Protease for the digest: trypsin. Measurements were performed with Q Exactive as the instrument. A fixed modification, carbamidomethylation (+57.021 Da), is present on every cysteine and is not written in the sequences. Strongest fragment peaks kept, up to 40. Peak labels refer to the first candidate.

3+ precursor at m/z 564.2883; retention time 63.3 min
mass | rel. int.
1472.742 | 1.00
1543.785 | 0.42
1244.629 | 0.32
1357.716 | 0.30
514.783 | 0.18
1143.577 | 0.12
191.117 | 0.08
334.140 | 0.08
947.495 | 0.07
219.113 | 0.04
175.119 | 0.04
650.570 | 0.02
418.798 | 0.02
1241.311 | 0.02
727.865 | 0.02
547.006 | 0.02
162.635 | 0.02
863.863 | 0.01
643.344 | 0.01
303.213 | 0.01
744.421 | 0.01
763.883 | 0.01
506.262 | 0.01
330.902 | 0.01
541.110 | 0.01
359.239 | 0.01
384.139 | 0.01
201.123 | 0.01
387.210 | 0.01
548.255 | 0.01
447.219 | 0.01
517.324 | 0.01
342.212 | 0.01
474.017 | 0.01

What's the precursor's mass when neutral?
1689.843 Da, which is the difference m/z − 1.00728 multiplied by 3.

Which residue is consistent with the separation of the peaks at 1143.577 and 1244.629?
The interval measures 101.052 and matches threonine (T), residue mass 101.048.

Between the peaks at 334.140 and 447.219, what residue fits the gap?
The distance between the peaks is 113.079, which fits the residue mass of leucine or isoleucine (L/I), 113.084.

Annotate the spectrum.
* 175.119 = y1
* 359.239 = y3
* 514.783 = y10++
* 1143.577 = y11
* 1244.629 = y12
* 1357.716 = y13
* 1472.742 = y14
* 1543.785 = y15
* 219.113 = b2
* 334.140 = b3
* 447.219 = b4
* 342.212 = y3-NH3
* 727.865 = y14-H2O++
* 763.883 = y15-NH3++
* 191.117 = a2

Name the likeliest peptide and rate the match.
1. FADLTDAAGRNAEALR (99%)

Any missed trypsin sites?
1, C-terminal to R10.

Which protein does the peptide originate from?
Glial fibrillary acidic protein (gfap, P48677, Carassius auratus), residues 194 to 209 (shared; other genes: 1).

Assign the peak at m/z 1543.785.
m/z 1543.785 is identified as y15, representing the last 15 residues (ADLTDAAGRNAEALR), charge 1+.